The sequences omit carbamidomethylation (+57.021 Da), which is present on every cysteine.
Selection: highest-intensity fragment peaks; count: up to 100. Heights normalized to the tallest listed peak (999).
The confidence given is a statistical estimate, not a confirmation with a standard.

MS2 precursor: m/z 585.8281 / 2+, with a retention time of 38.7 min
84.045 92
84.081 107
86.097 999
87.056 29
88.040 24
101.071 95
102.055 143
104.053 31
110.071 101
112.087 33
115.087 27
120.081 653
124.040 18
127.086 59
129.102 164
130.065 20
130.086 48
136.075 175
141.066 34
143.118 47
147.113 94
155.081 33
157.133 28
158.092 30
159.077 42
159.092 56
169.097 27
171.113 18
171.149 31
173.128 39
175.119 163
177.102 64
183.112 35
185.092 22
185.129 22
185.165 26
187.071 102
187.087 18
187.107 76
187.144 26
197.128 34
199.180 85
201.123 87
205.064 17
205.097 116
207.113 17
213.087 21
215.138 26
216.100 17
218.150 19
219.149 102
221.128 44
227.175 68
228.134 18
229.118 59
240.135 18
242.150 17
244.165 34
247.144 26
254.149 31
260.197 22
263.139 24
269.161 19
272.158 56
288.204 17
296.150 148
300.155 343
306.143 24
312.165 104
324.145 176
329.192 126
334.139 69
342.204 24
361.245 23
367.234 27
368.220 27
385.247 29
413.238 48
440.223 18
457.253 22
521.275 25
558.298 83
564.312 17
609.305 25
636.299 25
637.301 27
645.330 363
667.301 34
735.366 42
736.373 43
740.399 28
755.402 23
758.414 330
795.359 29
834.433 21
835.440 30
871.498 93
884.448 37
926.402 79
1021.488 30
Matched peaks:
y1 175.119
y3 329.192
y4 457.253
y5 558.298
y6 645.330
y7 758.414
y8 871.498
b2 187.071
b3 300.155
b4 413.238
y1-NH3 158.092
y3-NH3 312.165
y4-NH3 440.223
y7-H2O 740.399
a2 159.077
a3 272.158
a4 385.247
internal-DLL 342.204
Q-NH3 immonium 84.045
L/I immonium 86.097
D immonium 88.040
Q immonium 101.071
R-NH3 immonium 112.087
Proposed sequence: ADLLLSTQPGR [near certain]
Molecular formula: C50H87N15O17 | Theoretical neutral mass: 1169.6404 Da | Intensity explained: 44% | Observed mass: 1169.642 Da | Order not fixed by the main ion series: A1-D2, P9-G10

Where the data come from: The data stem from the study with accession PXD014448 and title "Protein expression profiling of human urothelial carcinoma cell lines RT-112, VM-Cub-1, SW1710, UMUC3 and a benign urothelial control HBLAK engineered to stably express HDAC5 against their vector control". Derived from Homo sapiens. Recorded for this sample: strain: HBLAK; material: cultured cells; genotype: empty vector control; health: benign urothelial; medium: CnT-Prime epithelial culture medium. Digestion of the proteins employed trypsin. Instrument: Q Exactive (fragmentation by HCD).